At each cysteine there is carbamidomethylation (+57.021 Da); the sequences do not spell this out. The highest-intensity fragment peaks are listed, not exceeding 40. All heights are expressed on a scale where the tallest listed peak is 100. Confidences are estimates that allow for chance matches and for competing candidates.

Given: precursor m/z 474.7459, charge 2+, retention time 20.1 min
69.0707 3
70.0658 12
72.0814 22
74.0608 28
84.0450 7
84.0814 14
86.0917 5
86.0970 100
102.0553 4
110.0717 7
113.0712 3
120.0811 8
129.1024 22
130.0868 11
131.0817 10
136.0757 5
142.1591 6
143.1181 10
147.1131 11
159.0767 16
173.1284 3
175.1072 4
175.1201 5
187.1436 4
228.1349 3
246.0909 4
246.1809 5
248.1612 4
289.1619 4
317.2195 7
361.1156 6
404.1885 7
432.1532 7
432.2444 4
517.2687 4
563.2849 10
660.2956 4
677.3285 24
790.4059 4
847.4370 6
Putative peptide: TGINMDAVK
Assignment confidence: 0.99
Modified residues: none
Molecular formula: C39H69N11O14S
Monoisotopic mass: 947.4746 Da
Share of listed intensity explained: 75%
Source protein: UPF0210 protein ANACAC_01812 (ANACAC_01812, B0ME19)
Position in protein: 157-165
Peak assignments:
y1: 147.1131
y2: 246.1809
y3: 317.2195
y4: 432.2444
y5: 563.2849
y6: 677.3285
y7: 790.4059
y8: 847.4370
b2: 159.0767
y1-H2O: 129.1024
y1-NH3: 130.0868
y6-NH3: 660.2956
a1: 74.0608
a2: 131.0817
int. IN: 228.1349
int. NM: 246.0909
int. NMD: 361.1156
int. NMDA: 432.1532
Imm-V: 72.0814
Imm-K-NH3: 84.0814
Imm-L/I: 86.0970

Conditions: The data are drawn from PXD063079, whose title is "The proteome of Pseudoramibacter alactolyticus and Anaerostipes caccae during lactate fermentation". Species listed for the study: Anaerostipes caccae and Pseudoramibacter alactolyticus. Proteomics of the chain-elongating bacteria Pseudoramibacter alactolyticus and Anaerostipes caccae grown on lactate with added acetate. For P. alactolyticus, the effect of leaving out acetate on the soluble proteome was also tested by comparing cultures grown on lactate with and without acetate. Recorded for this sample: material: cells; time: mid-exponential phase. Digestion enzyme: trypsin. The peptide ions were fragmented by HCD; the mass spectrometer was Q Exactive.